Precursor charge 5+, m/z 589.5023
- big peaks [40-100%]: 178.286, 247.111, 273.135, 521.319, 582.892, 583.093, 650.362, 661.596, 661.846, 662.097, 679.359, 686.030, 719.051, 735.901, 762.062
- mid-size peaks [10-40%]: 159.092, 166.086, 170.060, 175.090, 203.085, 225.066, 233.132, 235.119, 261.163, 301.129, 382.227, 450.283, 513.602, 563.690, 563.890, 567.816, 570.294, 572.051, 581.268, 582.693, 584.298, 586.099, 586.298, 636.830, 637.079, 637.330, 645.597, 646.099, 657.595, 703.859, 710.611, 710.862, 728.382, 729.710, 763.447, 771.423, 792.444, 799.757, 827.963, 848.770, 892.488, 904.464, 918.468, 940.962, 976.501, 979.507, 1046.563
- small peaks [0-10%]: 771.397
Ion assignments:
y(3)	450.283
y(4)	521.319
y(4) 2+	261.163
y(5)	650.362
y(6)	763.447
y(6) 2+	382.227
y(7)	892.488
y(11) 2+	661.846
y(18) 3+	729.710
y(19) 3+	762.062
y(20) 3+	799.757
y(21) 3+	848.770
b(2)	301.129
y(8)-NH3	976.501
a(2)	273.135
parent-NH3 5+	586.099
imm(W)	159.092
parent-NH3 5+ isotope	586.298
Best hit: NWVM(ox)IPHVTHFDKTDITELEAFRK
Probability: 90%
Mods: oxidation on M4; Formula: C134H203N35O38S; Theoretical neutral mass: 2942.4749 Da; Share of listed intensity explained: 33%; Cleavages seen: 11 of 23; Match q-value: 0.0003; Taxon: Escherichia coli; Observed mass: 2942.475 Da

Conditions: Taxon: Escherichia coli. Cleaved with trypsin. The instrument was Orbitrap Fusion Lumos.